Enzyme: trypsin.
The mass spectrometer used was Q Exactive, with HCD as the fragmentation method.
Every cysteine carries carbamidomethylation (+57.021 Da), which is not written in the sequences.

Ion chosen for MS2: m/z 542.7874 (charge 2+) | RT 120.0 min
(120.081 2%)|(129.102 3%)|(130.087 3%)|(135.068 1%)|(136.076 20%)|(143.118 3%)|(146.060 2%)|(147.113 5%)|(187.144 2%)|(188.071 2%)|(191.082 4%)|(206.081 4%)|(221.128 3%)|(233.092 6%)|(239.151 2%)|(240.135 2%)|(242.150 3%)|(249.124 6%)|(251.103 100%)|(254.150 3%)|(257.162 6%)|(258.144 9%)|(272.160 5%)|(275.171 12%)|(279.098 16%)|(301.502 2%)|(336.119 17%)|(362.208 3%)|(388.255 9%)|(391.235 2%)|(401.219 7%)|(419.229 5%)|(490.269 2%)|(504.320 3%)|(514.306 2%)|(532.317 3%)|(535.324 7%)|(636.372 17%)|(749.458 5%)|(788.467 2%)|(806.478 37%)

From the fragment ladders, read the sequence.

The precursor m/z of 542.7874 at charge 2+ translates to a neutral mass of 1083.560 Da.

The y ions, taken from the C-terminus, build up from water plus a proton (19.018):
y1 147.113: +128.095 = K
y2 275.171: +128.058 = Q
y3 388.255: +113.084 = L/I
y4 535.324: +147.069 = F
y5 636.372: +101.048 = T
y6 749.458: +113.086 = L/I
y7 806.478: +57.020 = G
What is left from the last y ion to MH+: 278.09 = a gap consistent with D + Y, or F + M, or M + M(+15.99)

b ladder, starting at 1.007 for a proton, read from the N-terminus:
b2 279.098: +278.091 = a gap consistent with D + Y, or F + M, or M + M(+15.99)
b3 336.119: +57.021 = G

Combined: <gap 278.091>GLTFLQK. These steps give only the mass of each gap. L = Leu or Ile.

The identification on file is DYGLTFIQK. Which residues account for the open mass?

The gap of 278.091 is DY, calculated 278.090.
Its calculated mass is 1083.560 Da, and the precursor gives 1083.560.

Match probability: 99%
What each peak is: imm F (120.08), y1-H2O (129.10), y1-NH3 (130.09), imm Y (136.08), y1 (147.11), TF-CO internal (221.13), IQ internal (242.15), TF internal (249.12), a2 (251.10), GLT-H2O internal (254.15), y2-H2O (257.16), y2-NH3 (258.14), GLT internal (272.16), y2 (275.17), b2 (279.10), b3 (336.12), LTF internal (362.21), y3 (388.26), GLTF internal (419.23), TFIQ internal (490.27), y4 (535.32), y5 (636.37), y6 (749.46), y7-H2O (788.47), y7 (806.48)